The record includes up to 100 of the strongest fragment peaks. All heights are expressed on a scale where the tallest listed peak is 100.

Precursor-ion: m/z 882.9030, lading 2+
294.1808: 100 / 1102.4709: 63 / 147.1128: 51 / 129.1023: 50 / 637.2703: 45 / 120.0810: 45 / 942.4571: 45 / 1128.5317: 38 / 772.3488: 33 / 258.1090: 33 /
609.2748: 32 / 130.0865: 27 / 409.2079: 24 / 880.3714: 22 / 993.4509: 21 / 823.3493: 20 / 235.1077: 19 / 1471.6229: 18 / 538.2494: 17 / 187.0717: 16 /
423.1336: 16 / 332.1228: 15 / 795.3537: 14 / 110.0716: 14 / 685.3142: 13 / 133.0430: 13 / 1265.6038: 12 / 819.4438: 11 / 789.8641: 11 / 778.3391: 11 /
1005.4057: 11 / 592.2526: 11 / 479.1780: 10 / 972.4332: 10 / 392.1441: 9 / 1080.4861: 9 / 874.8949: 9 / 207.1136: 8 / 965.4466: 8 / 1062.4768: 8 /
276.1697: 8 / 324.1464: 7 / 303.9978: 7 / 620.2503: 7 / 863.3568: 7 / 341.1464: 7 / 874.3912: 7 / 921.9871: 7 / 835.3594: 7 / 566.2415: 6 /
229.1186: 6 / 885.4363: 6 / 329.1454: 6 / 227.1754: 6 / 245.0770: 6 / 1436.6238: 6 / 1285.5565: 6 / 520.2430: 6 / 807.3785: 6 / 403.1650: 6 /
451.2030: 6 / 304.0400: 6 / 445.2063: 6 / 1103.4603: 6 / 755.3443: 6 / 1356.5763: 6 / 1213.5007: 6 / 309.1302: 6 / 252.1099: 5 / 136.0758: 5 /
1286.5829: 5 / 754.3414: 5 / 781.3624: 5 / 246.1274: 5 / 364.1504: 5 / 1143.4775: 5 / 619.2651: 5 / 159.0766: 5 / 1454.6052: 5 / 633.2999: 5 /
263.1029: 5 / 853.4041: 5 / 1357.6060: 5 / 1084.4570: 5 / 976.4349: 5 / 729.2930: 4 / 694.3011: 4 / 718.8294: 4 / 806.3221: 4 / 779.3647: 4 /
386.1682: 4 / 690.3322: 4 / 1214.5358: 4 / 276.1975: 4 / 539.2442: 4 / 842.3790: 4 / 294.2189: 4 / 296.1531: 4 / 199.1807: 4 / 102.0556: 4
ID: ADAAGNHWGISFEDFK (prob. 99%)
PTMs: none | Calculated monoisotopic mass: 1763.7903 Da | Precursor mass error: +0.6 ppm | Matched intensity: 73% | Protein match: Nitrate reductase (napA, A0AAI8QH72) | Organism: Helicobacter cinaedi | Precursor neutral mass: 1763.791 Da
Labelled peaks:
m/z 294.18: y2
m/z 147.11: y1
m/z 129.10: y1-H2O
m/z 637.27: b7
m/z 120.08: imm F
m/z 942.46: y8
m/z 1128.53: y9
m/z 772.35: y6
m/z 258.11: b3
m/z 609.27: a7
m/z 130.09: y1-NH3
m/z 409.21: y3
m/z 880.37: b9
m/z 993.45: b10
m/z 823.35: b8
m/z 235.11: internal SF
m/z 1471.62: b14
m/z 538.25: y4
m/z 187.07: b2
m/z 795.35: a8
m/z 110.07: imm H
m/z 685.31: y5
m/z 1265.60: y10
m/z 789.86: y14 2+
m/z 479.18: internal SFED
m/z 392.14: internal FED
m/z 1080.49: b11
m/z 874.89: prec-NH3 2+ iso1
m/z 207.11: internal SF-CO
m/z 1062.48: b11-H2O
m/z 276.17: y2-H2O
m/z 324.15: internal HW
m/z 620.25: b7-NH3
m/z 863.36: b9-NH3
m/z 874.39: prec-NH3 2+
m/z 885.44: y7
m/z 329.15: b4
m/z 245.08: internal ED
m/z 520.24: y4-H2O
m/z 403.17: b8-H2O 2+
m/z 1356.58: b13
m/z 309.13: internal GNH
m/z 252.11: internal NH
m/z 754.34: y13 2+
m/z 781.36: y14-NH3 2+
m/z 364.15: internal SFE
m/z 619.27: b7-H2O
m/z 159.08: a2
m/z 1454.61: b14-NH3
m/z 633.30: y10 2+
m/z 263.10: internal DF
m/z 976.43: b10-NH3
m/z 718.83: y12 2+
m/z 806.32: b8-NH3
m/z 386.17: b5
m/z 690.33: y11 2+
m/z 296.15: internal HW-CO
m/z 102.06: imm E

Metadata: Sampled organism(s): Helicobacter cinaedi CCUG 18818 = ATCC BAA-847. The sample: strain: ATCC BAA-847. Protease: trypsin. Source instrument: Q Exactive HF.